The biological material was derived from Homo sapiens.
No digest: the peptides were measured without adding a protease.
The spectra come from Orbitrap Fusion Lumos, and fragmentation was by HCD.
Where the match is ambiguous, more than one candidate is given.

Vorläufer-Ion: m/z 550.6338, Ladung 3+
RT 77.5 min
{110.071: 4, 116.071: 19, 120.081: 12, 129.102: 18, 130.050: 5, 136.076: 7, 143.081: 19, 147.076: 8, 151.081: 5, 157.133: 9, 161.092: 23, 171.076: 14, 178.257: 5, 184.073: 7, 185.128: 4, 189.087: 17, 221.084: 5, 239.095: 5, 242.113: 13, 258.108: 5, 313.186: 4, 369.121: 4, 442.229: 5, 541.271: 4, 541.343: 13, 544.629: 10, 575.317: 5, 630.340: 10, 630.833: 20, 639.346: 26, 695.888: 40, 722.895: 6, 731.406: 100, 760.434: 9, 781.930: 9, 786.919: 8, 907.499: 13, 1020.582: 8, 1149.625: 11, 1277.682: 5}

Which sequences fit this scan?
STAIQELFKRISEQ [99%]

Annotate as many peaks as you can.
mz,ion
120.081,immonium F
130.050,y1-NH3
147.076,y1
157.133,internal AI-CO
161.092,a2
171.076,b2-H2O
185.128,internal AI
189.087,b2
242.113,b3-H2O
258.108,y2-H2O
313.186,internal AIQ
442.229,internal AIQE
544.629,prec-H2O(3+)
575.317,y9(2+)
630.340,y10-H2O(2+)
630.833,y10-NH3(2+)
639.346,y10(2+)
695.888,y11(2+)
722.895,y12-NH3(2+)
731.406,y12(2+)
760.434,y6
781.930,y13(2+)
907.499,y7
1020.582,y8
1149.625,y9
1277.682,y10